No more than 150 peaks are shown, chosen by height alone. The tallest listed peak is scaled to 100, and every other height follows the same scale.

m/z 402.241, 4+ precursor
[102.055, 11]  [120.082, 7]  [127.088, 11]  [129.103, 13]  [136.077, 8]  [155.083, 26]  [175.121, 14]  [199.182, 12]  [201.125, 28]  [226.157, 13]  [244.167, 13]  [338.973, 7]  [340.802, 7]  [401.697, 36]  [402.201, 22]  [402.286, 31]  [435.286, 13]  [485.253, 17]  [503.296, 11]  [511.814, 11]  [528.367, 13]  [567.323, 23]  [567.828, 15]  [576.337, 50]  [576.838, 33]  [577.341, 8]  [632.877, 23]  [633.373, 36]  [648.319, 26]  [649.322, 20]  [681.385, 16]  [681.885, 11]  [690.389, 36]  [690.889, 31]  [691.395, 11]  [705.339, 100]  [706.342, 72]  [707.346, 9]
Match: ILDIEH[Oxidation]LLDRKPK
ID confidence: probable
Modifications: oxidation on H6; Molecular formula: C72H124N20O21; Monoisotopic mass: 1604.9250 Da; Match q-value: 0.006; Organism: Acididesulfobacillus acetoxydans; Precursor neutral mass: 1604.935 Da
Assigned peaks: imm. E at 102.055, y1-H2O at 129.103, a2 at 199.182, y2-H2O at 226.157, y2 at 244.167, y7++ at 435.286, y8-NH3++ at 503.296, y8++ at 511.814, y4 at 528.367, y9++ at 576.337, y9++ isotope at 576.838, y9++ 2nd isotope at 577.341, y10++ at 632.877, y11-H2O++ at 681.385, y11-H2O++ isotope at 681.885, y11++ at 690.389, y11++ isotope at 690.889, y11++ 2nd isotope at 691.395

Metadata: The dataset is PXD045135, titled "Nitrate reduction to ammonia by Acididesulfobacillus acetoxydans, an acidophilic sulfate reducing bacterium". Taxon: Acididesulfobacillus acetoxydans. Conditions of this sample: strain: DSM 29876; material: cells; medium: anoxic basal medium with glycerol and yeast extract; time: mid-exponential phase; treatment: nitrate as electron acceptor (20 mM nitrate). Proteolysis was carried out with trypsin. How were the spectra acquired? On Orbitrap Exploris 480, using HCD.